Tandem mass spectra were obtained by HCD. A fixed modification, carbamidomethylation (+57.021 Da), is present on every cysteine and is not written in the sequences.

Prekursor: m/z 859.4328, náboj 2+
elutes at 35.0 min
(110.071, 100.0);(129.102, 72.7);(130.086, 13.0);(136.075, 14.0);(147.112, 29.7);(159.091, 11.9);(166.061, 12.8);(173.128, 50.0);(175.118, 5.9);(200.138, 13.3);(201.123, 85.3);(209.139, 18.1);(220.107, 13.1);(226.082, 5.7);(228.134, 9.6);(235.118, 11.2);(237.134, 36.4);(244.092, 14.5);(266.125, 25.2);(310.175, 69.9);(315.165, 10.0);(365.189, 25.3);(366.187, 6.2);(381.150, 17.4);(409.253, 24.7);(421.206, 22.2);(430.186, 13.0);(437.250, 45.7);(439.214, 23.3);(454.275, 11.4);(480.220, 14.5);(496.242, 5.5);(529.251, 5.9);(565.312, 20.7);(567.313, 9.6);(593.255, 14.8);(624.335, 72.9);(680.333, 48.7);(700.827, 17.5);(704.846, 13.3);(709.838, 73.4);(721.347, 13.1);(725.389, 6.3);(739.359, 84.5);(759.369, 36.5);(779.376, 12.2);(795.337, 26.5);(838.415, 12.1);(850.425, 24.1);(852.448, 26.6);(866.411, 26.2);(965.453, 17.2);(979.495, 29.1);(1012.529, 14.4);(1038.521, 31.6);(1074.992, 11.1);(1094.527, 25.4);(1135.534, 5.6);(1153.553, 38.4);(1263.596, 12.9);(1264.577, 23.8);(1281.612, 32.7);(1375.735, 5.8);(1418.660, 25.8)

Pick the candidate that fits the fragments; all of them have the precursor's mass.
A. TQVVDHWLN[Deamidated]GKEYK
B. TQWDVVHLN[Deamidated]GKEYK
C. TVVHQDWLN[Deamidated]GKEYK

C, i.e. TVVHQDWLN[Deamidated]GKEYK.

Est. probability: 99%
Peak assignments: {"H immonium": 110.071, "y1-H2O": 129.102, "y1-NH3": 130.086, "Y immonium": 136.075, "y1": 147.112, "W immonium": 159.091, "a2": 173.128, "b2": 201.123, "internal VH-CO": 209.139, "internal VH": 237.134, "internal QD": 244.092, "internal HQ": 266.125, "y2": 310.175, "internal GKE": 315.165, "internal HQD": 381.150, "a4": 409.253, "y3-H2O": 421.206, "b4": 437.250, "y3": 439.214, "internal VHQD": 480.220, "b5": 565.312, "y4": 567.313, "y5": 624.335, "b6": 680.333, "y11-H2O(2+)": 700.827, "b12(2+)": 704.846, "y11(2+)": 709.838, "y6-H2O": 721.347, "y6": 739.359, "y12(2+)": 759.369, "a7": 838.415, "p-H2O(2+)": 850.425, "y7": 852.448, "b7": 866.411, "b8": 979.495, "y8": 1038.521, "b9": 1094.527, "y9-H2O": 1135.534, "y9": 1153.553, "y10-H2O": 1263.596, "y10-NH3": 1264.577, "y10": 1281.612, "y11": 1418.660}